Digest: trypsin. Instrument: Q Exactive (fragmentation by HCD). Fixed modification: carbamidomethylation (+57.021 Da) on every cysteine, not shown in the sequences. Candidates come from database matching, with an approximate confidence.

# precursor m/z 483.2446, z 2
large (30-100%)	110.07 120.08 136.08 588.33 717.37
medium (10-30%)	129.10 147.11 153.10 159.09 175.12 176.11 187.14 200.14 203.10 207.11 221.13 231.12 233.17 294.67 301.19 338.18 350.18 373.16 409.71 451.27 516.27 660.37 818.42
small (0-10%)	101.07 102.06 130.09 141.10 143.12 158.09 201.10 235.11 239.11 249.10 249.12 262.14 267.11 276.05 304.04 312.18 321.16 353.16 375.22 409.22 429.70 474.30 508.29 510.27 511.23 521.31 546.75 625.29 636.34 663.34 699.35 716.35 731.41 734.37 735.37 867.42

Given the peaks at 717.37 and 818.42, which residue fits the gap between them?
Gap: 101.05 | Match: threonine (T) | Residue mass: 101.05

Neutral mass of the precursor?
Using (m/z − 1.00728) × 2, the mass is 964.475 Da.

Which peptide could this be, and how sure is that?
FTEHIYR
ID confidence: fairly confident
Could also be: FTEHLYR [doubtful]

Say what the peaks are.
y1 175.12
y2 338.18
y3 451.27
y4 588.33
y4^2 294.67
y5 717.37
y6 818.42
y6^2 409.71
b2 249.12
y1-17 158.09
y2-17 321.16
y5-18 699.35
y5-18^2 350.18
a2 221.13
internal EH-28 239.11
internal EH-18 249.10
internal EH 267.11
Imm-E 102.06
Imm-H 110.07
Imm-F 120.08
Imm-Y 136.08

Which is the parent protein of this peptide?
Mini-chromosome maintenance complex-binding protein (MCMBP, Q5ZJV4, Gallus gallus), residues 393 to 399; number of other genes with the same peptide: 10.

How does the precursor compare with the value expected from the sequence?
Against the calculated m/z of 483.2456, the error is -2.1 ppm.